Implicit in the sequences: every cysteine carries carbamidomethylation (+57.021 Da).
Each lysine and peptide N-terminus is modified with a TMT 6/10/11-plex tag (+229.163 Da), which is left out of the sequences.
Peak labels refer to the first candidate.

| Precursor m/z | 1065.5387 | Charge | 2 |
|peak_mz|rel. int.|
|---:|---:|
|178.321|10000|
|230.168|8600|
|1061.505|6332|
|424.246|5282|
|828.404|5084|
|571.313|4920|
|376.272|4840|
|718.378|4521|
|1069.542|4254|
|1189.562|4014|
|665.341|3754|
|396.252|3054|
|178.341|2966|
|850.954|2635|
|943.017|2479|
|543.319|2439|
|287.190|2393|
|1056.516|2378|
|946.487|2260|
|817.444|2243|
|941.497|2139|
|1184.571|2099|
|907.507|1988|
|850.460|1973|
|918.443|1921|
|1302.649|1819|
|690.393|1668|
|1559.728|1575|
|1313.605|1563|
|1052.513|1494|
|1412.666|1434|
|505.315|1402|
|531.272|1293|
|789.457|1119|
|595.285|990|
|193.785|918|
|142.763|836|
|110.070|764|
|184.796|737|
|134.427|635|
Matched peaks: cleaved tag = 230.168, b7+ = 1061.505, b2+ = 424.246, y4+ = 828.404, b3+ = 571.313, y1+ = 376.272, b4+ = 718.378, y6+ = 1069.542, b8+ = 1189.562, y3+ = 665.341, a2+ = 396.252, a3+ = 543.319, b1+ = 287.190, precursor-H2O++ = 1056.516, b6+ = 946.487, b5+ = 817.444, y5+ = 941.497, y7+ = 1184.571, b9+ = 1302.649, y10+ = 1559.728, y8+ = 1313.605, y6-NH3+ = 1052.513, y9+ = 1412.666, y2+ = 505.315, a5+ = 789.457, b8++ = 595.285, imm. H = 110.070
Best candidate: GHFFVEDQIYCEK
ID confidence: almost certain, 99%
Theoretical neutral mass: 2129.0658 Da; Mass error: -1.4 ppm; Bond coverage: 12 of 12; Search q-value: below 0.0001; Organism: Homo sapiens; Observed mass: 2129.063 Da; Order not fixed by the main ion series: none

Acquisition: Species of origin: Homo sapiens. Conditions of this sample: material: cultured cells. Peptides were generated by digestion with trypsin. Fragment spectra were generated by HCD and measured on Orbitrap Fusion Lumos.